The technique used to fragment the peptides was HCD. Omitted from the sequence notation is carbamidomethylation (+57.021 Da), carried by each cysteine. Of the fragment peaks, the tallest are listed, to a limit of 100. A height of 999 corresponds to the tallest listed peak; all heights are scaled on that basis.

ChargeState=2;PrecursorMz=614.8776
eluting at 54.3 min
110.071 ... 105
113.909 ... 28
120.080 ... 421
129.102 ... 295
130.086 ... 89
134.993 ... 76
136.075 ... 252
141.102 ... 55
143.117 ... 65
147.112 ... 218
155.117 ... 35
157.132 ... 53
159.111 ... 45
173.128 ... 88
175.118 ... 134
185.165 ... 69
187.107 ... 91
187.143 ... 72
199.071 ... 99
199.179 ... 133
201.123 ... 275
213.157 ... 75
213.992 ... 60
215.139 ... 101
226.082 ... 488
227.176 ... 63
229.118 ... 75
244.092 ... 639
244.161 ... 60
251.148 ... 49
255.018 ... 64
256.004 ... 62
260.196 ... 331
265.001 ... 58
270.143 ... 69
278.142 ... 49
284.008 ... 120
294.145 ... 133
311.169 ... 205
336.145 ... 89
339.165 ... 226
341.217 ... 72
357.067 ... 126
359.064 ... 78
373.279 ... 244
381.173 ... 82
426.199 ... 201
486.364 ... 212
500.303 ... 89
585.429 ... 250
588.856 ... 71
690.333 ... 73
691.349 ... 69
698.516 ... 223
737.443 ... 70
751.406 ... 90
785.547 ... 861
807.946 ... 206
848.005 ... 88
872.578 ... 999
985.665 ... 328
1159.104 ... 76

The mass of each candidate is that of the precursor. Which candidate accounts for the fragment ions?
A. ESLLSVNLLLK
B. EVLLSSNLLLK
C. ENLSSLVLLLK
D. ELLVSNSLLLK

Best fit: C

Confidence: very strong, 99%
Labelled peaks: y1-H2O (129.102); y1-NH3 (130.086); y1 (147.112); internal LS-CO (173.128); internal LV-CO (185.165); internal LL-CO (199.179); internal LS (201.123); internal LV (213.157); b2-H2O (226.082); internal LL (227.176); b2 (244.092); y2 (260.196); b3-H2O (339.165); y3 (373.279); b4-H2O (426.199); y4 (486.364); y5 (585.429); y6 (698.516); y7 (785.547); y8 (872.578); y9 (985.665)